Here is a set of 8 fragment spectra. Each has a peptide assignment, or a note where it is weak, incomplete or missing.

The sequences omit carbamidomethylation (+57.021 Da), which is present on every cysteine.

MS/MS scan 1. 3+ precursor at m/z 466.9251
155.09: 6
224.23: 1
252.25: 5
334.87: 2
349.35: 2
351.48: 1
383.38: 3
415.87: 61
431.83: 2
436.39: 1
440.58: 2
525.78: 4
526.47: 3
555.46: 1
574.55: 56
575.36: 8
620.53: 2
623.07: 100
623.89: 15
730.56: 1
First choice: unassigned

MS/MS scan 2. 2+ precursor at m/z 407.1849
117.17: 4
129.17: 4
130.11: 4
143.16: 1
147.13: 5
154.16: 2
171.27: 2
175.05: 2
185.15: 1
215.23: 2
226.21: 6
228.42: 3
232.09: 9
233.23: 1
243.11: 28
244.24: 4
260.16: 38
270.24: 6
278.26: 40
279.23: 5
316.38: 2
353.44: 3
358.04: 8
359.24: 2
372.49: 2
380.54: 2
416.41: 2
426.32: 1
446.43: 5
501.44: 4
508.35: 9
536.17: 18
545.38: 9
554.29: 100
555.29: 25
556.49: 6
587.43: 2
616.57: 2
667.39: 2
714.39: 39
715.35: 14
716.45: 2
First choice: unassigned

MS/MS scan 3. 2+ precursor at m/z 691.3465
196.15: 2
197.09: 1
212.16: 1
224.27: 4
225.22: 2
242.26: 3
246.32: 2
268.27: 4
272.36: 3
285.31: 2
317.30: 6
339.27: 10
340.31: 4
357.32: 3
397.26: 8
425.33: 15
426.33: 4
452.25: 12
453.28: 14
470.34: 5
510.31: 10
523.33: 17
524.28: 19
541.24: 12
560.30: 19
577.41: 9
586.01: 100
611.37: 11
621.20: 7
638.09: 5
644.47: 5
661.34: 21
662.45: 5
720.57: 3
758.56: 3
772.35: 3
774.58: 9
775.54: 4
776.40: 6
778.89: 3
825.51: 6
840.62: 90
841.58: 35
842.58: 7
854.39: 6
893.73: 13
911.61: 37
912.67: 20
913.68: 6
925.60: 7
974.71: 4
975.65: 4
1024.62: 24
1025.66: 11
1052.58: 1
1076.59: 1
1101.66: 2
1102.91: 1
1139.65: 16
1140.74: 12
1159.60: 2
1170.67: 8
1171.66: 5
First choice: unknown

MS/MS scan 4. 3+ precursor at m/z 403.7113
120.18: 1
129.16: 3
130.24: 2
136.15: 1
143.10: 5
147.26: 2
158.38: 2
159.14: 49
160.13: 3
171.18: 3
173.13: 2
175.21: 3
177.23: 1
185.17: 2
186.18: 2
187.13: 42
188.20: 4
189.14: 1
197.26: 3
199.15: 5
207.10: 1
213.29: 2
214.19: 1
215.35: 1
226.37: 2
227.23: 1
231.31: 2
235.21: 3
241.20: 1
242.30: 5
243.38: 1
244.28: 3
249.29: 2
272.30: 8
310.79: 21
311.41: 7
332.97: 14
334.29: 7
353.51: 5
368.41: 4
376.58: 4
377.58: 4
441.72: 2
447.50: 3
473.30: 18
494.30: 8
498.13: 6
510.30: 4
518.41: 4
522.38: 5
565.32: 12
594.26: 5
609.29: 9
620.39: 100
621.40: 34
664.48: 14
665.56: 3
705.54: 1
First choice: unassigned

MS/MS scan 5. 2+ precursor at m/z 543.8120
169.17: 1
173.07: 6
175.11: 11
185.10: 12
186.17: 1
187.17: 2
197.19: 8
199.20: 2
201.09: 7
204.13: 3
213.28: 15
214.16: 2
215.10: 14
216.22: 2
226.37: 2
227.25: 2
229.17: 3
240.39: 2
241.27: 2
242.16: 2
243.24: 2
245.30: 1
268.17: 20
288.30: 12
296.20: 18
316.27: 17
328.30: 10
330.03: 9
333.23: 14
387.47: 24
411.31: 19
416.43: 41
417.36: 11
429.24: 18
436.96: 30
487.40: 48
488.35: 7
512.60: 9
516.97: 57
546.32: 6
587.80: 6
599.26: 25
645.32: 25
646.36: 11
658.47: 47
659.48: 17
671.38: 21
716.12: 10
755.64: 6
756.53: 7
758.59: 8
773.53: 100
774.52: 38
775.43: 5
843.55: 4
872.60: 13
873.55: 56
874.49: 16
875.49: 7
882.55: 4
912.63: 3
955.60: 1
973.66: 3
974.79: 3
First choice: [Acetyl]-ATVDLEKLR
Posterior probability: 90%
Mods: acetylation on the N-terminus
Elemental formula: C47H83N13O16
Matched intensity: 58%
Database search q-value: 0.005
Matched peaks: y1 at 175.11, a2 at 187.17, b2-H2O at 197.19, b2 at 215.10, y2 at 288.30, b3-H2O at 296.20, y5++ at 330.03, y6++ at 387.47, b4-H2O at 411.31, y3 at 416.43, y3 isotope at 417.36, b4 at 429.24, y7++ at 436.96, y8++ at 487.40, y5 at 658.47, y5 isotope at 659.48, b6 at 671.38, y6-H2O at 755.64, y6-NH3 at 756.53, y6 at 773.53, y6 isotope at 774.52, y7 at 872.60, b8 at 912.63, y8-H2O at 955.60, y8 at 973.66, y8 isotope at 974.79

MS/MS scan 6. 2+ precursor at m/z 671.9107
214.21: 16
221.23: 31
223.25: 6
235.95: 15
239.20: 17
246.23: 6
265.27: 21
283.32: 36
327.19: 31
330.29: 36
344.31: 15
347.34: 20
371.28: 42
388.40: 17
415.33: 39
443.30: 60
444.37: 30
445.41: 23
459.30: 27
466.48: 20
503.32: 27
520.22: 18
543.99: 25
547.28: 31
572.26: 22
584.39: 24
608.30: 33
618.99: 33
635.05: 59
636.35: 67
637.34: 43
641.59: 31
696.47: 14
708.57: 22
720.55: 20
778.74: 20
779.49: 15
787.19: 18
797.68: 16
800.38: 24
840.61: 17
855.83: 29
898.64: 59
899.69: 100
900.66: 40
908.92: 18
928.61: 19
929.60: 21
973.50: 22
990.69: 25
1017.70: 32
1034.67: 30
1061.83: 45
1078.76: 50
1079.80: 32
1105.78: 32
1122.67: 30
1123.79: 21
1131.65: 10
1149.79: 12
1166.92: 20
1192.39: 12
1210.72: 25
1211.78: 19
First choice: no reliable match

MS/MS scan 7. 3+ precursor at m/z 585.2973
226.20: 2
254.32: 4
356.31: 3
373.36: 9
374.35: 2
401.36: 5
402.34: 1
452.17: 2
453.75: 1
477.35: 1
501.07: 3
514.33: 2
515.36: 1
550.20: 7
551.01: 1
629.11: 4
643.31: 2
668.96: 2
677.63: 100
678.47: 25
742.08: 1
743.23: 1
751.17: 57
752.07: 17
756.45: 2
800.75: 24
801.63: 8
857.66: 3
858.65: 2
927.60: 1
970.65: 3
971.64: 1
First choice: unassigned

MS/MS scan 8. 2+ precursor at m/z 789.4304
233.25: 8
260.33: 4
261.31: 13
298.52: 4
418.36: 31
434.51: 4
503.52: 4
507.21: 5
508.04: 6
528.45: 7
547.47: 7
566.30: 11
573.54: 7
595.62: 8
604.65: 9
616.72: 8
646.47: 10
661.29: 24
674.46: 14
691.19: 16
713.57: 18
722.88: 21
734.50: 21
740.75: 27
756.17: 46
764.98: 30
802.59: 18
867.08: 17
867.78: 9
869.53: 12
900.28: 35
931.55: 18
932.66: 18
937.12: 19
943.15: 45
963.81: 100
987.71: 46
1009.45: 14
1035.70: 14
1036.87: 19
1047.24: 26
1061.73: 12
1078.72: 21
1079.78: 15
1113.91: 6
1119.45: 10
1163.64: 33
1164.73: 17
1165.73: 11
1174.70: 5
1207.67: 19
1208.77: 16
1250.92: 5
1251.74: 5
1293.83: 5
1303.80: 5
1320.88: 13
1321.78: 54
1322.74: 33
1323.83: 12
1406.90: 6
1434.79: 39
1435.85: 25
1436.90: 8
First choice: not identified

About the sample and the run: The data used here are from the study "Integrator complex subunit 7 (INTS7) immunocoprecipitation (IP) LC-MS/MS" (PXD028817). The sample comes from Mus musculus. Protein digestion was performed with trypsin. Spectrometer: LTQ Orbitrap Velos. Fragment m/z values are accurate only to about 0.5.